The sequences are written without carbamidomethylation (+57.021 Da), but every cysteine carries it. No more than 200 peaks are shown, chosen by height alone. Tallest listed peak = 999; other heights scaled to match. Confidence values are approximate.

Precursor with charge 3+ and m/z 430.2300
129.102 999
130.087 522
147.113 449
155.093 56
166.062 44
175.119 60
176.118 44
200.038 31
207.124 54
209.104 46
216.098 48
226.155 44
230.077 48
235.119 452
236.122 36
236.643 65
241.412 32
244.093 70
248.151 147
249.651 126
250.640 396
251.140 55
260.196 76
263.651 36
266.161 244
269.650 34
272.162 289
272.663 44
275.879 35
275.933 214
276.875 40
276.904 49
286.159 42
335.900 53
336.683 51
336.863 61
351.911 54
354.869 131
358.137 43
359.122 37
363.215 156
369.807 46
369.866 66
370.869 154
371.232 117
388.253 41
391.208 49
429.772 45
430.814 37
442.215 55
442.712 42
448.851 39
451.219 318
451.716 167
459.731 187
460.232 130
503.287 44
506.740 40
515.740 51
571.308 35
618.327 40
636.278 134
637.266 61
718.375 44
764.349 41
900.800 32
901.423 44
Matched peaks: y1 147.113; y2 260.196; y3 388.253; y4 503.287; y6 718.375; b2 266.161; b3 363.215; b4++ 250.640; b5 571.308; b5++ 286.159; b6++ 336.683; b8 901.423; b8++ 451.219; y1-H2O 129.102; y1-NH3 130.087; y3-NH3 371.232; b2-H2O 248.151; b8-H2O++ 442.215; internal-PH-CO 207.124; internal-HA 209.104; internal-TN 216.098; internal-KP 226.155; internal-ND 230.077; internal-PH 235.119; internal-DQ 244.093; internal-NDQ 358.137; internal-PHATND 636.278; internal-PH isotope 236.122; b4++ isotope 251.140; b8-H2O++ isotope 442.712; b8++ isotope 451.716
Top candidate: HKPHATNDQLK, very strong
Mods: none | Elemental formula: C55H89N19O17 | Monoisotopic mass: 1287.6684 Da | Matched intensity: 66% | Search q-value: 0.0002 | Measured neutral mass: 1287.668 Da | Order not shown by the fragments: H1-K2

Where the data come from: Protein cleavage by trypsin. These spectra were measured on Q Exactive.